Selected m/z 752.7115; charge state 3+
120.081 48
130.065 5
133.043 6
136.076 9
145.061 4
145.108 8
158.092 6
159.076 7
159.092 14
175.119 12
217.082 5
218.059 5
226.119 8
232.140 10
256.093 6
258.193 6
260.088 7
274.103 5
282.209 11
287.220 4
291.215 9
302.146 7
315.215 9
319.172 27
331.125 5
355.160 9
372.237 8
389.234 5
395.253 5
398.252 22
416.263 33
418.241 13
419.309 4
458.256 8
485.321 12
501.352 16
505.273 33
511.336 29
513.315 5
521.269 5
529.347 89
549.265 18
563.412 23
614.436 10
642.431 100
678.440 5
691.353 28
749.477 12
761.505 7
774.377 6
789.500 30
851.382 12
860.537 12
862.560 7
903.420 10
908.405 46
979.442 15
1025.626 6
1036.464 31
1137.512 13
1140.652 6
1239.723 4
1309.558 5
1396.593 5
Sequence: [iTRAQ4plex]-GLTLLFASGDTGAGC[Carbamidomethyl]WSVSGR (0.99)
Mods: an iTRAQ 4-plex tag on the N-terminus and carbamidomethylation on C15
Molecular formula: C95[13C]3H154N27[15N]O31S
Mass error: +0.0 ppm
Cleavages seen: 18 of 20
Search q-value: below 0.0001
Order taken from the database: G1-L2, G9-D10
Fragment ions:
- 175.119: y1
- 232.140: y2
- 319.172: y3
- 418.241: y4
- 505.273: y5
- 691.353: y6
- 851.382: y7
- 908.405: y8
- 979.442: y9
- 1036.464: y10
- 1137.512: y11
- 1309.558: y13
- 1396.593: y14
- 315.215: b2
- 416.263: b3
- 529.347: b4
- 642.431: b5
- 789.500: b6
- 860.537: b7
- 158.092: y1-NH3
- 302.146: y3-NH3
- 398.252: b3-H2O
- 511.336: b4-H2O
- 287.220: a2
- 501.352: a4
- 614.436: a5
- 761.505: a6
- 145.061: SG internal
- 159.076: AS internal
- 217.082: DT internal
- 218.059: GC[Carbamidomethyl] internal
- 256.093: GDT-H2O internal
- 260.088: SGD internal
- 274.103: GDT internal
- 331.125: ASGD internal
- 120.081: imm F
- 133.043: imm C(cam)
- 159.092: imm W
- 145.108: tag ion

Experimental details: Organism(s): Mus musculus. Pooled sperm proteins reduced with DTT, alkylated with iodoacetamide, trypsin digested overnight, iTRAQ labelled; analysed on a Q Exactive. Sample details: material: sperm; itraq mix: Cmtm4 knockout and wild type. The protease used was trypsin. The instrument was Q Exactive.